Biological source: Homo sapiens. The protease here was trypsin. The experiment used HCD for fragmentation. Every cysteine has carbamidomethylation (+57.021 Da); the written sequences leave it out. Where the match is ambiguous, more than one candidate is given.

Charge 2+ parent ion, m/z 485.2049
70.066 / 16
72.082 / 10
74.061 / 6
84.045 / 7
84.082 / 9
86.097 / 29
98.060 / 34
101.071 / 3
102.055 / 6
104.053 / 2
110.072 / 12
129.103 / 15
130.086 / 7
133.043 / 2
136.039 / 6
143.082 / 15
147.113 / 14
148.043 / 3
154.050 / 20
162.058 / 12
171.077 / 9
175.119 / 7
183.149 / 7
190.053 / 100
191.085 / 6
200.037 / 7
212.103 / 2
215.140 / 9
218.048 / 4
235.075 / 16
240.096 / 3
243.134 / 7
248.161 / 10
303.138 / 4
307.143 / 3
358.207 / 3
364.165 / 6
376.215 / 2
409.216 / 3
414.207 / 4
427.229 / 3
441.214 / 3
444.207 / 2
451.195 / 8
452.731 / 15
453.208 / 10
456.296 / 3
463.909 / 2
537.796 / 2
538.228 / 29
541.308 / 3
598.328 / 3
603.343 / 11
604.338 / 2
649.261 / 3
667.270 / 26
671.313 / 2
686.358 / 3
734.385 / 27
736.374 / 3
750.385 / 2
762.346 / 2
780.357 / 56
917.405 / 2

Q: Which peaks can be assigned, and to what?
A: y1 = 147.113, y2 = 307.143, y3 = 364.165, y4 = 451.195, y5 = 538.228, y6 = 667.270, y7 = 780.357, b1 = 190.053, b2 = 303.138, y1-H2O = 129.103, y1-NH3 = 130.086, y6-H2O = 649.261, y7-H2O = 762.346, a1 = 162.058, precursor-CH4SO++ = 453.208, int. LE-CO = 215.140, int. LE = 243.134, imm E-H2O = 84.045, imm K-NH3 = 84.082, imm L/I = 86.097, imm E = 102.055, imm M = 104.053, imm C(cam) = 133.043

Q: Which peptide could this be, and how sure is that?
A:
1. [Acetyl]-M[Oxidation]LESSGCK [99%]

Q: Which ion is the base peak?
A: The peak at m/z 190.053 comes from b1, that is, the first residue (M), charge 1+.

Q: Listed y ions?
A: y1, y2, y3, y4, y5, y6 and y7.